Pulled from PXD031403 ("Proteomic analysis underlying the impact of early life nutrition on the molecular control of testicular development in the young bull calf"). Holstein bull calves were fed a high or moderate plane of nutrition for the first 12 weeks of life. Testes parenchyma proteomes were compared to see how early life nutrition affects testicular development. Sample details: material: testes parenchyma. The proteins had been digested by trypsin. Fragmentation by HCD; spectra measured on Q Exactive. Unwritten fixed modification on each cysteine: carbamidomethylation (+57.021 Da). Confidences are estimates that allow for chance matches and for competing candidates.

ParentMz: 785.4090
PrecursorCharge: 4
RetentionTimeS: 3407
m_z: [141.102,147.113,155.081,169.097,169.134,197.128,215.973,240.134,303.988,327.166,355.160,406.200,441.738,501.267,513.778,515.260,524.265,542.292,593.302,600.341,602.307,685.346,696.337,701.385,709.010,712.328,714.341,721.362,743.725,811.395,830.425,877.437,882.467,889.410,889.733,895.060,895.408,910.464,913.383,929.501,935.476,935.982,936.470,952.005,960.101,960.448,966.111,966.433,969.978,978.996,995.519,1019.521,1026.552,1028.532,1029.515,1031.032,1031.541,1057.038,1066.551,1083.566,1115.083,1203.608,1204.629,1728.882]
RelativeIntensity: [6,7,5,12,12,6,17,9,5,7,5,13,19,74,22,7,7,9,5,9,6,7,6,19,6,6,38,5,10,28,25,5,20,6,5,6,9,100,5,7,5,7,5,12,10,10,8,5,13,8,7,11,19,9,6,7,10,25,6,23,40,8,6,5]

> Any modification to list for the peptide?
No, none.

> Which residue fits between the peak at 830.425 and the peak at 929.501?
For a gap of 99.076, the match is valine (V), with residue mass 99.068.

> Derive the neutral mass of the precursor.
M = (m/z − 1.00728) × 4 = 3137.607 Da.

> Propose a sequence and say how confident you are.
{"VVDREDPVPAASPVTHAGASVGPVETVPQEK": "99%"}

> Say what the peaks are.
- internal PA-CO, 141.10
- y1, 147.11
- internal GP, 155.08
- internal PA, 169.10
- internal PV-CO, 169.13
- internal PV, 197.13
- internal PAA, 240.13
- internal PAAS, 327.17
- internal PQE, 355.16
- b7^2+, 406.20
- y4, 501.27
- y9^2+, 513.78
- y10^2+, 542.29
- y5, 600.34
- b6-H2O, 696.34
- y6, 701.39
- b6, 714.34
- y23^3+, 743.73
- b7, 811.40
- y7, 830.43
- a8, 882.47
- b8, 910.46
- y8, 929.50
- b19^2+, 935.48
- b19^2+ isotope, 935.98
- y19^2+, 952.01
- b20-H2O^2+, 969.98
- b20^2+, 979.00
- y20^2+, 995.52
- b21-H2O^2+, 1019.52
- y9, 1026.55
- b21^2+, 1028.53
- y21^2+, 1031.03
- y21^2+ isotope, 1031.54
- b22^2+, 1057.04
- y22^2+, 1066.55
- y10, 1083.57
- y23^2+, 1115.08
- y25-NH3^2+, 1204.63